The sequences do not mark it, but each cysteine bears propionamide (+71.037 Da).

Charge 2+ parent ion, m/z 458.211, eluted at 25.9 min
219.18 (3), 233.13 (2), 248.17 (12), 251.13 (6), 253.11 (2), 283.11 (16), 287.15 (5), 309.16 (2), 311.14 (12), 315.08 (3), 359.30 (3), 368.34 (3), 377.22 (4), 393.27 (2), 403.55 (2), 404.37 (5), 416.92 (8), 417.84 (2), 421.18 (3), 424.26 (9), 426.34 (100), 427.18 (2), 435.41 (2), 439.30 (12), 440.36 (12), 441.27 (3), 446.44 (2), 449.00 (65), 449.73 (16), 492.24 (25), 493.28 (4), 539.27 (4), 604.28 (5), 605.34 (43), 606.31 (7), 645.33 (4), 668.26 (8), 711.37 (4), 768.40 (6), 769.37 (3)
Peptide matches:
- M(+15.99)YLDETK 0.99
Elemental formula: C39H62N8O15S | Monoisotopic mass: 914.4055 Da | Share of listed intensity explained: 51% | Backbone bonds with an ion: 6 of 6 | Residues the ladder does not order: none
Fragment matches:
219.18 3 ?
233.13 2 ?
248.17 12 y_2
251.13 6 ?
253.11 2 ?
283.11 16 a_2
287.15 5 ?
309.16 2 ?
311.14 12 b_2
315.08 3 ?
359.30 3 y_3-H2O
368.34 3 ?
377.22 4 y_3
393.27 2 ?
403.55 2 ?
404.37 5 ?
416.92 8 ?
417.84 2 ?
421.18 3 ?
424.26 9 b_3
426.34 100 ?
427.18 2 ?
435.41 2 ?
439.30 12 ?
440.36 12 ?
441.27 3 ?
446.44 2 ?
449.00 65 parent-H2O(2+)
449.73 16 ?
492.24 25 y_4
493.28 4 y_4+i
539.27 4 b_4
604.28 5 ?
605.34 43 y_5
606.31 7 y_5+i
645.33 4 ?
668.26 8 b_5
711.37 4 ?
768.40 6 y_6
769.37 3 b_6

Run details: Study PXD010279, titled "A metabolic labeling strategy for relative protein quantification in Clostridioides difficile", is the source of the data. The sample originates from Clostridioides difficile 630. The sample: strain: 630Δerm; material: cells; extract: cytosolic protein fraction; medium: brain heart infusion (BHI) complex medium; time: late exponential phase; internal standard: 15N-labelled cells grown on 15N-CDCM. Protease for the digest: trypsin. The fragmentation method was CID, and the measurements were made on LTQ Orbitrap Velos. Low-resolution MS/MS; allow 0.5 m/z on fragment masses.